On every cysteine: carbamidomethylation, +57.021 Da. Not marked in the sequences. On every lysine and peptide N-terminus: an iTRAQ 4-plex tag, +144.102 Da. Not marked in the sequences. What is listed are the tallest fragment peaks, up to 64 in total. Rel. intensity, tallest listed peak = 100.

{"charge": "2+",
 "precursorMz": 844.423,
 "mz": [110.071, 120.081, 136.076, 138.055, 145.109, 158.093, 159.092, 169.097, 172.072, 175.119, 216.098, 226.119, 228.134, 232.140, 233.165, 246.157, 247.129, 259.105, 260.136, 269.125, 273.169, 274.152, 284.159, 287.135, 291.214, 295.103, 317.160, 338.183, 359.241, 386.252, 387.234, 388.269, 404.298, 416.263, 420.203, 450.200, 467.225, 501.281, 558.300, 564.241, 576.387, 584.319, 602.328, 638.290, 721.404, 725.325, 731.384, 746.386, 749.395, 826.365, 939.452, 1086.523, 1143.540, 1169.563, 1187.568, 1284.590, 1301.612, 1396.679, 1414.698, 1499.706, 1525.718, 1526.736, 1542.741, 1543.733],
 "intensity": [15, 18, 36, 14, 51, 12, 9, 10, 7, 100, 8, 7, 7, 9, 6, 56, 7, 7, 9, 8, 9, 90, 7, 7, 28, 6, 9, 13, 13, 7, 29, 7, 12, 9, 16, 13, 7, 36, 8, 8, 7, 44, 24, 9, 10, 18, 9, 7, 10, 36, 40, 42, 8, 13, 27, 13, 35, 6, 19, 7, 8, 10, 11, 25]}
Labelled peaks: 120.081 imm F, 136.076 imm Y, 145.109 whole tag, 158.093 y(1)-NH3, 172.072 int GN, 175.119 y(1), 216.098 int NT, 228.134 int IN, 246.157 a(1), 259.105 int SGN, 274.152 b(1), 287.135 y(2)-NH3, 359.241 a(2), 387.234 b(2), 450.200 y(3)-NH3, 467.225 y(3), 501.281 b(3), 564.241 y(4)-NH3, 584.319 b(4)-H2O, 602.328 b(4), 638.290 y(5), 721.404 a(5), 725.325 y(6), 731.384 b(5)-H2O, 749.395 b(5), 826.365 y(7), 939.452 y(8), 1086.523 y(9), 1169.563 y(10)-H2O, 1187.568 y(10), 1284.590 y(11)-NH3, 1301.612 y(11), 1396.679 y(12)-H2O, 1414.698 y(12)
Hits:
* EINTFLTSGNYER (very strong, 99%)
Theoretical neutral mass: 1686.8335 Da
Cleavages seen: 10 of 12
Source protein: GPI alpha-1,2-mannosyltransferase 3 (Pigb, Q9JJQ0)
Neutral mass: 1686.831 Da
Residues the ladder does not order: G9-N10, Y11-E12

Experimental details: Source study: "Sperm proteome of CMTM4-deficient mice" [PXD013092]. The material is from Mus musculus. Sample details: material: sperm; itraq mix: Cmtm4 knockout and wild type. Protease for the digest: trypsin. Data acquired on Q Exactive.